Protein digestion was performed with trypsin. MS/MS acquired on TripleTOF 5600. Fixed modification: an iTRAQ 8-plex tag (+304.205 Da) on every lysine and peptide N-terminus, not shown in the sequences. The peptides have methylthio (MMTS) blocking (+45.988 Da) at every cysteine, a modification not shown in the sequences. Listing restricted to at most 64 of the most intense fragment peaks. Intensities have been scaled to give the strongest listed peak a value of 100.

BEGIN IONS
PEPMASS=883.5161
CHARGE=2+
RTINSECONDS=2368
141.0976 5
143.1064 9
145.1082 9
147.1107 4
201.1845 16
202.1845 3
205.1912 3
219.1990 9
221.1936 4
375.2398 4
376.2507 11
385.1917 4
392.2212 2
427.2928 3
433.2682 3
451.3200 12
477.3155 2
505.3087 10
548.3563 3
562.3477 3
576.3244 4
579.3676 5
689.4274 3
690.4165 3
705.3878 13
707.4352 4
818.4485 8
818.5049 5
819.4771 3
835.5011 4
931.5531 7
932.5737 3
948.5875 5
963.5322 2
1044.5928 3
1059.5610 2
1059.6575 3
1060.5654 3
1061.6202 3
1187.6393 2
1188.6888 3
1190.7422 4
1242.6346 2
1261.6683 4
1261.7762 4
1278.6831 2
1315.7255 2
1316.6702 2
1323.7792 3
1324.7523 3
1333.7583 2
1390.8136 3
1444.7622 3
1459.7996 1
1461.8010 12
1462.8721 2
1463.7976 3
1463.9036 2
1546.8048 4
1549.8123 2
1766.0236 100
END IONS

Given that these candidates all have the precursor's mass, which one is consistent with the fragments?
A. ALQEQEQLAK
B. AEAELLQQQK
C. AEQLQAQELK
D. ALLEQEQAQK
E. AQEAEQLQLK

Choose B, AEAELLQQQK.

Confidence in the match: 99%
Ions assigned:
m/z 376.2507: b1
m/z 451.3200: y1
m/z 562.3477: y2-NH3
m/z 576.3244: b3
m/z 579.3676: y2
m/z 689.4274: y3-H2O
m/z 690.4165: y3-NH3
m/z 707.4352: y3
m/z 818.4485: b5
m/z 835.5011: y4
m/z 931.5531: b6
m/z 948.5875: y5
m/z 1187.6393: b8
m/z 1315.7255: b9
m/z 1766.0236: precursor